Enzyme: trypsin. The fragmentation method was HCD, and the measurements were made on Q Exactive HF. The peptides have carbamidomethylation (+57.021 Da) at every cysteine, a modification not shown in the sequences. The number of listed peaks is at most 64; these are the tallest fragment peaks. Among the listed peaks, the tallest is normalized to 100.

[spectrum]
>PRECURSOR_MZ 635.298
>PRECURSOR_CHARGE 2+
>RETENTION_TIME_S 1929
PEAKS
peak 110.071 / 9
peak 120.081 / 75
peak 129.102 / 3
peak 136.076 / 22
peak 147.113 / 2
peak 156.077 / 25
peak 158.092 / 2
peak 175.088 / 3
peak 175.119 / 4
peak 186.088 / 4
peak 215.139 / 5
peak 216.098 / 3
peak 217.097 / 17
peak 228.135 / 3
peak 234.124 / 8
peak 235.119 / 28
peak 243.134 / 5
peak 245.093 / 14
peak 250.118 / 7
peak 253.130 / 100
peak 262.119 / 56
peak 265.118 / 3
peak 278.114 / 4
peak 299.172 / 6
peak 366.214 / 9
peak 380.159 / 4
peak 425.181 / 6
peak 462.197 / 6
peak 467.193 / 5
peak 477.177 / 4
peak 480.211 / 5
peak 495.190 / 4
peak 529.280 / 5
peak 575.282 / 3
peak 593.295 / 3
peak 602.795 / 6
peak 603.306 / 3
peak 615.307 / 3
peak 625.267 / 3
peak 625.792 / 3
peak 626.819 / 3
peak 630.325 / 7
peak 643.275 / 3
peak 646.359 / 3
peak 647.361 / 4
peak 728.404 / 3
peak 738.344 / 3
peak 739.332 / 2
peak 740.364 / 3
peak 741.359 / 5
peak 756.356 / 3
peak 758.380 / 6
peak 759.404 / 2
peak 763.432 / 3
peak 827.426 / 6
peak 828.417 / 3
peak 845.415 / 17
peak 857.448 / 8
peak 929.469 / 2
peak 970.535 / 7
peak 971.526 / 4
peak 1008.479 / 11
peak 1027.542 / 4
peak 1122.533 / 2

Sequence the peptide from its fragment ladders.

Neutral mass 1268.581 Da (precursor m/z 635.298, 2+).

y series, reading in from the C-terminus, initial value water plus a proton (19.018):
y1 156.077: +137.059 = H
y2 253.130: +97.053 = P
y3 366.214: +113.084 = L/I
y4 529.280: +163.066 = Y
y5 630.325: +101.045 = T
y6 758.380: +128.055 = Q
y7 845.415: +87.035 = S
y8 1008.479: +163.064 = Y
MH+ exceeds the last y ion by 261.11, corresponding to possibly F + N (order not shown)

b fragments, read from the N-terminus, starting with one proton (1.007):
b2 262.119: +261.112 = possibly F + N (order not shown)
b3 425.181: +163.062 = Y

Putting the steps together: <gap 261.112>YSQTYLPH. This is not a full sequence. Read L as L or I.

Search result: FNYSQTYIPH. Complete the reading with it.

261.112 Da is FN, whose residues add up to 261.111.
Whole peptide: calculated 1268.583 Da, measured 1268.581.

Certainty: 0.99
Identified fragments: 110.071 is imm. H, 120.081 is imm. F, 136.076 is imm. Y, 156.077 is y1, 216.098 is internal SQ, 234.124 is a2, 235.119 is y2-H2O, 245.093 is b2-NH3, 250.118 is internal NY-CO, 253.130 is y2, 262.119 is b2, 265.118 is internal TY, 278.114 is internal NY, 366.214 is y3, 425.181 is b3, 480.211 is internal YSQT, 495.190 is b4-NH3, 529.280 is y4, 630.325 is y5, 741.359 is y6-NH3, 758.380 is y6, 845.415 is y7, 1008.479 is y8